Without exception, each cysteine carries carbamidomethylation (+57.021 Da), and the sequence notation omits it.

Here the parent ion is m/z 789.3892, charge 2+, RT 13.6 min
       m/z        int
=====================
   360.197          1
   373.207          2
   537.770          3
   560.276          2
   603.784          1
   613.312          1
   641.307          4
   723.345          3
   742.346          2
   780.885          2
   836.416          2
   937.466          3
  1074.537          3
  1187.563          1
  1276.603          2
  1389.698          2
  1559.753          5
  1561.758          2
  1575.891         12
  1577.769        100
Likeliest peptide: TSLAMHTLYAEGQR (confident)
Modifications: none; Formula: C67H108N20O22S; Theoretical neutral mass: 1576.7668 Da; Precursor mass error: -1.9 ppm; Bond coverage: 9 of 13; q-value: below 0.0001; From protein: UvrABC system protein A (Amuc_2176, B2UPV5); Species: Akkermansia muciniphila; Measured neutral mass: 1576.764 Da
Identified fragments: {"y3": 360.20, "b4": 373.21, "y9++": 537.77, "y5": 560.28, "a6": 613.31, "b6": 641.31, "y6": 723.35, "b7": 742.35, "precursor-NH3++": 780.89, "y7": 836.42, "y8": 937.47, "y9": 1074.54, "y10-H2O": 1187.56, "y11": 1276.60, "y12": 1389.70, "precursor": 1577.77}

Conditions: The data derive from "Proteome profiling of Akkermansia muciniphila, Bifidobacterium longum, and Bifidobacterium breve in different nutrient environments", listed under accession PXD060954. Source organism: Akkermansia muciniphila ATCC BAA-835. Sample details: strain: ATCC BAA-835; treatment: monoculture; medium: BHI base medium; material: cell pellet; time: 24 h. Digestion was done with trypsin. The mass spectrometer used for acquisition was timsTOF Pro.